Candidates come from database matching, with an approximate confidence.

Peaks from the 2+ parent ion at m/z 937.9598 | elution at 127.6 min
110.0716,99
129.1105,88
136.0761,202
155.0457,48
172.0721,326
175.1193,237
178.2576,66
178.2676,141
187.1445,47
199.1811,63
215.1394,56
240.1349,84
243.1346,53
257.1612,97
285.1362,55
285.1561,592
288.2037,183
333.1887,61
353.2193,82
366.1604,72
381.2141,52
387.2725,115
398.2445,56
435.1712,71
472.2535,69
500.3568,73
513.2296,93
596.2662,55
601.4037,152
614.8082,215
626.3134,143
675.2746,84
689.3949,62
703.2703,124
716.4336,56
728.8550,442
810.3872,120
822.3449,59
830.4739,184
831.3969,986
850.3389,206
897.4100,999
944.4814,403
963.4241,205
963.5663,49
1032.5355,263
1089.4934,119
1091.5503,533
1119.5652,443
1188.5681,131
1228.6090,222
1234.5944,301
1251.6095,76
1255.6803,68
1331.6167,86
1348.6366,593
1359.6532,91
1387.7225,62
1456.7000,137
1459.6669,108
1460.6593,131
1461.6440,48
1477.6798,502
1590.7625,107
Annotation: b2-NH3+ (155.0457), b2+ (172.0721), y1+ (175.1193), internal TL-CO (187.1445), internal TL (215.1394), internal LE (243.1346), a3+ (257.1612), b3+ (285.1561), y2+ (288.2037), b4-NH3+ (381.2141), y3+ (387.2725), b4+ (398.2445), y4+ (500.3568), y5+ (601.4037), y6+ (716.4336), y7+ (830.4739), y9+ (1032.5355), y10+ (1119.5652), y11+ (1234.5944), y12-NH3+ (1331.6167), y12+ (1348.6366), y13-H2O+ (1459.6669), y13-NH3+ (1460.6593), y13+ (1477.6798), y14+ (1590.7625)
Suggested sequence: GNLLENDSSDNDTLVLR
Confidence in the match: secure
Chemical formula: C76H127N23O32
Bonds covered: 14 of 16
Source protein: Polysaccharidase protein (plyA2, Q2K708)
Organism: Rhizobium etli
Order not shown by the fragments: G1-N2, S9-D10

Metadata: The sample was taken from Rhizobium etli CFN 42. Cells lysed in urea/CHAPS, reduced, alkylated with IAA, ethanol-precipitated, lysines chemically acetylated, trypsin-digested, SDC removed; nano-LC-MS/MS on Orbitrap, MaxQuant label-free identification. Sample conditions: strain: CFN42; material: free-living cells; setting: free-living culture; time: 6 h growth; medium: minimal medium with ammonium chloride and succinate. Enzyme: trypsin. For these measurements the instrument was LTQ and fragmentation was done by HCD.